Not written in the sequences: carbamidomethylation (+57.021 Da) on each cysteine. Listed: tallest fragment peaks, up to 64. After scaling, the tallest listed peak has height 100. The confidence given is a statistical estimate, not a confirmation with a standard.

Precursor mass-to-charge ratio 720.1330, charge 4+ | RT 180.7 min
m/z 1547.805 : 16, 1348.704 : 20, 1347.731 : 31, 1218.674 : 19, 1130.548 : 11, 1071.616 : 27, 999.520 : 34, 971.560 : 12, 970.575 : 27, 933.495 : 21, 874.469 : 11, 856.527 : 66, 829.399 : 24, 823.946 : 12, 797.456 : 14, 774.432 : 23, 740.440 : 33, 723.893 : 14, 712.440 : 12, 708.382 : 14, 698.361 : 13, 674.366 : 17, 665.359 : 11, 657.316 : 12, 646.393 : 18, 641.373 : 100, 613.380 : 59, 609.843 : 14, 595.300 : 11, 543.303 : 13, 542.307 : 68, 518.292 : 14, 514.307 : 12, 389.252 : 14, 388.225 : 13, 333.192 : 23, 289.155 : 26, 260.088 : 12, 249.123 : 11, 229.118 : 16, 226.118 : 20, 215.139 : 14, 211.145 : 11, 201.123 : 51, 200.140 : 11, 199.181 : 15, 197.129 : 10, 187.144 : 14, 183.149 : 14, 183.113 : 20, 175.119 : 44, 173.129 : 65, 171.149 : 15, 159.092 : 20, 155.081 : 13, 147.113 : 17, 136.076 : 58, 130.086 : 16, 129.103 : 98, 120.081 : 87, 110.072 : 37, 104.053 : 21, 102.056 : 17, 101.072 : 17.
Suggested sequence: VRGTQVVGSDMTVTVEFTNPLKETLR
Probability: 0.85
Other possibilities: VRGTQVVGSDMTVTVQ[Deamidated]FTNPLKETLR 0.05
Elemental formula: C124H209N35O41S | Precursor error: -1.3 ppm | Matched intensity: 66% | Neutral mass: 2876.503 Da | Stretches of unproven order: V1-Q5, P20-L21, T24-L25
Annotation for the leading candidate:
  175.119 y1
  389.252 y3
  518.292 y4
  646.393 y5
  856.527 y7
  970.575 y8
  1071.616 y9
  1218.674 y10
  609.843 y10 2+
  1347.731 y11
  674.366 y11 2+
  723.893 y12 2+
  774.432 y13 2+
  823.946 y14 2+
  874.469 y15 2+
  665.359 y17 3+
  542.307 b5
  641.373 b6
  740.440 b7
  797.456 b8
  999.520 b10
  1130.548 b11
  514.307 a5
  613.380 a6
  173.129 int. TV-CO
  183.113 int. TV-H2O
  183.149 int. PL-CO
  187.144 int. TL-CO
  197.129 int. TL-H2O
  201.123 int. TV
  211.145 int. PL
  215.139 int. TL
  229.118 int. VE
  249.123 int. FT
  260.088 int. GSD
  101.072 imm. Q
  102.056 imm. E
  104.053 imm. M
  120.081 imm. F

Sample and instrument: This one is from Homo sapiens. The experiment used HCD for fragmentation.